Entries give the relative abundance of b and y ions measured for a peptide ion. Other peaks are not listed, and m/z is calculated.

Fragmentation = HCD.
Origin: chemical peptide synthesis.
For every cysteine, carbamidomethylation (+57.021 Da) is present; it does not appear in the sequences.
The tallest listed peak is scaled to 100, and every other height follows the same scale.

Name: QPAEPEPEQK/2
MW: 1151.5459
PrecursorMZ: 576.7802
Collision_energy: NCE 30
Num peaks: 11
147.113 7 y1
226.119 14 b2
275.171 5 y2
297.156 11 b3
426.198 18 b4
501.267 31 y4
512.751 56 y9^2
652.294 4 b6
727.362 100 y6
856.405 16 y7
927.442 14 y8

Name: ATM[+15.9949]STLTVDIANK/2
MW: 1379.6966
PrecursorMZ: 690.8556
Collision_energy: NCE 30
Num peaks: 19
147.113 11 y1
173.092 15 b2
261.156 29 y2
320.127 17 b3
332.193 43 y3
407.159 6 b4
445.277 30 y4
508.207 5 b5
560.304 43 y5
604.813 10 y11^2
621.291 5 b6
655.337 6 y12^2
659.372 35 y6
722.339 3 b7
760.420 100 y7
873.504 80 y8
974.552 54 y9
1061.584 92 y10
1208.619 13 y11

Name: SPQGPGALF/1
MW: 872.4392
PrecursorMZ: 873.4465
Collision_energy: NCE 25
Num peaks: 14
166.086 1 y1
185.092 3 b2
279.170 2 y2
313.151 4 b3
350.207 1 y3
370.172 13 b4
467.225 4 b5
504.282 76 y5
524.246 9 b6
561.303 80 y6
595.283 70 b7
689.362 30 y7
708.367 100 b8
786.414 18 y8

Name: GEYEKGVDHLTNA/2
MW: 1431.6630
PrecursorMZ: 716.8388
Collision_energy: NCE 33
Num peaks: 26
187.071 43 b2
204.098 27 y2
305.146 23 y3
350.135 31 b3
418.230 6 y4
477.754 5 y9^2
479.177 15 b4
508.228 100 b9^2
542.275 10 y10^2
555.289 14 y5
564.770 32 b10^2
607.272 5 b5
615.293 39 b11^2
623.807 15 y11^2
664.294 13 b6
670.315 10 y6
672.315 16 b12^2
763.362 11 b7
826.405 31 y8
878.389 39 b8
954.500 23 y9
1015.448 48 b9
1083.543 12 y10
1128.532 29 b10
1229.580 8 b11
1246.606 8 y11

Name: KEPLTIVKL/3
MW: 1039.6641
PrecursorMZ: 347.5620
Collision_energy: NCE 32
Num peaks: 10
132.102 8 y1
236.678 4 y4^2
258.145 43 b2
260.197 100 y2
355.198 47 b3
359.265 45 y3
468.282 37 b4
472.349 14 y4
569.329 9 b5
573.397 6 y5

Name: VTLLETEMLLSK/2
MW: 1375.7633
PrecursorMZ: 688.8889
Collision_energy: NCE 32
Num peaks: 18
147.113 10 y1
201.123 64 b2
234.145 38 y2
314.207 21 b3
347.229 35 y3
427.292 7 b4
460.313 23 y4
532.289 3 y9^2
588.831 1 y10^2
591.353 22 y5
720.396 18 y6
821.444 63 y7
917.465 3 b8
950.486 100 y8
1030.549 1 b9
1063.570 76 y9
1176.654 39 y10
1277.702 10 y11